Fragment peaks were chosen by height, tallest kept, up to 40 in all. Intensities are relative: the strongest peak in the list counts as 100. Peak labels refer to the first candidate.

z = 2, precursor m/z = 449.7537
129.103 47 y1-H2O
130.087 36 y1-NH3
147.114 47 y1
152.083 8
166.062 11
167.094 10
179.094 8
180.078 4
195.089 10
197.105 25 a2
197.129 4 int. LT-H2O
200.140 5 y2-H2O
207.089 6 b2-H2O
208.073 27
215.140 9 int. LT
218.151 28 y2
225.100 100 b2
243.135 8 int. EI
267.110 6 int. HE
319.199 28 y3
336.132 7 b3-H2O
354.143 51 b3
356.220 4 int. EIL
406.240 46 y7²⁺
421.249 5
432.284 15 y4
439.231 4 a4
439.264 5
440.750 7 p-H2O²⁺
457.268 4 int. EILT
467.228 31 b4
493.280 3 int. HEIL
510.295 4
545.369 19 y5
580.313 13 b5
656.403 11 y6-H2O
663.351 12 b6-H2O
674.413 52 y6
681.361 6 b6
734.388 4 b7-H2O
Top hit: SHEILTAK
Chance of being right: 99%
Calculated mass: 897.4920 Da | Precursor mass error: +1.0 ppm | Share of listed intensity explained: 87% | Protein match: Ankyrin repeat domain-containing protein 17 isoform X1 (LOC113496677, A0A7E5VUF2) | Observed mass: 897.493 Da | Residues the ladder does not order: none

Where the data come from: The sample was obtained from Trichoplusia ni. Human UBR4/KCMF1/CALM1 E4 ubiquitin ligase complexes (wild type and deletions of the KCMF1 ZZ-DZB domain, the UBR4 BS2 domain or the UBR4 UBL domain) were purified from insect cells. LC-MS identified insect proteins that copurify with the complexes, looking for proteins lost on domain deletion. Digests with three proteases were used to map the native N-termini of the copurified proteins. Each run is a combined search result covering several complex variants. Experimental condition: strain: High Five cells; material: purified recombinant human UBR4/KCMF1/CALM1 complex with copurified insect proteins; extract: HisTrap affinity and size-exclusion purification. Proteolysis was carried out with trypsin. Instrument: Orbitrap Exploris 480; fragmentation: HCD.